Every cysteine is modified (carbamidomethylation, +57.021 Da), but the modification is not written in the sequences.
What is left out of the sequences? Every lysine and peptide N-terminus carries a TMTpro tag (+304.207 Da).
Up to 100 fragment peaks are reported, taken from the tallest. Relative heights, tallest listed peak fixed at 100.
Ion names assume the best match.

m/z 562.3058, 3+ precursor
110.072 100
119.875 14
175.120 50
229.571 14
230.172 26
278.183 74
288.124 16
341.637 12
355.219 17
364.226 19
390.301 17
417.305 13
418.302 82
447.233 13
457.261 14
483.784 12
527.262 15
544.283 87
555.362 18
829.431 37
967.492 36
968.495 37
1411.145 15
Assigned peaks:
175.120	y1 +R
447.233	y4 +GSQ
544.283	y5 +P
829.431	y8 +GVE
418.302	b1 +L
555.362	b2 +H
278.183	b2(2+)
364.226	b4(2+) +AT
457.261	b6(2+) +EG
527.262	y5-NH3
355.219	b4-H2O(2+)
390.301	a1
110.072	imm(H)
Candidates:
1. LHATEGVEPGSQR (confidence 0.99)
PTMs: only the fixed ones | Elemental formula: C65[13C]7H118N20[15N]2O24 | Intensity explained: 74% | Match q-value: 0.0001 | Taxon: Mus musculus | Order taken from the database: A3-T4, V7-E8, G10-Q12

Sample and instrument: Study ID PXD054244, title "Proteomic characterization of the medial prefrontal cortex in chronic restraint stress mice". The sample was prepared from Mus musculus. The protease here was trypsin. MS used: Orbitrap Fusion Lumos.